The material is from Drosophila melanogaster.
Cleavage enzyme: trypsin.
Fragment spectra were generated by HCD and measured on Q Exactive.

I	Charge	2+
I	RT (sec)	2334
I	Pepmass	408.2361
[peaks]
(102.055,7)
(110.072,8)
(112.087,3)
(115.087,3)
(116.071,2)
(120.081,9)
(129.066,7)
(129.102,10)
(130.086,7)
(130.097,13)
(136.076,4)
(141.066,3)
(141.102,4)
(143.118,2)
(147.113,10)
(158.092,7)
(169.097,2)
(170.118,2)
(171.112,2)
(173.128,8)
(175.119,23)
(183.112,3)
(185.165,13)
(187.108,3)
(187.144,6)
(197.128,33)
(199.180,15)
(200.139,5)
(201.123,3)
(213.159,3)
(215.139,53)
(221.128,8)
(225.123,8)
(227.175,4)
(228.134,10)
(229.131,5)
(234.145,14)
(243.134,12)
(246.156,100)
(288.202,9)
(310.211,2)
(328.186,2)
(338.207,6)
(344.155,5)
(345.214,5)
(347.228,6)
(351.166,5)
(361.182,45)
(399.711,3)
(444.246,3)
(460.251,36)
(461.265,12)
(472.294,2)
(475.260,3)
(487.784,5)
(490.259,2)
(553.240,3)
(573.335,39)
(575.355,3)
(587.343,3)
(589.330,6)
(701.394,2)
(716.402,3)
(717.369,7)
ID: ELLVDAR
Assignment confidence: almost certain
Lower-ranked matches: nothing close
Mods: none
Elemental formula: C35H62N10O12
Calculated mass: 814.4549 Da
Intensity explained: 59%
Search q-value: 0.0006
From protein: Ubiquitin carboxyl-terminal hydrolase 36 (scny, Q9VRP5)
Location: 911-917
Precursor neutral mass: 814.458 Da
Order taken from the database: E1-L2
Explained peaks: 102.055 = a1, 112.087 = Imm-R-NH3, 158.092 = y1-NH3, 175.119 = y1, 185.165 = LV-CO internal, 199.180 = LL-CO internal, 213.159 = LV internal, 215.139 = a2, 225.123 = b2-H2O, 227.175 = LL internal, 229.131 = y2-NH3, 243.134 = b2, 246.156 = y2, 328.186 = LVD internal, 338.207 = b3-H2O, 344.155 = y3-NH3, 361.182 = y3, 460.251 = y4, 573.335 = y5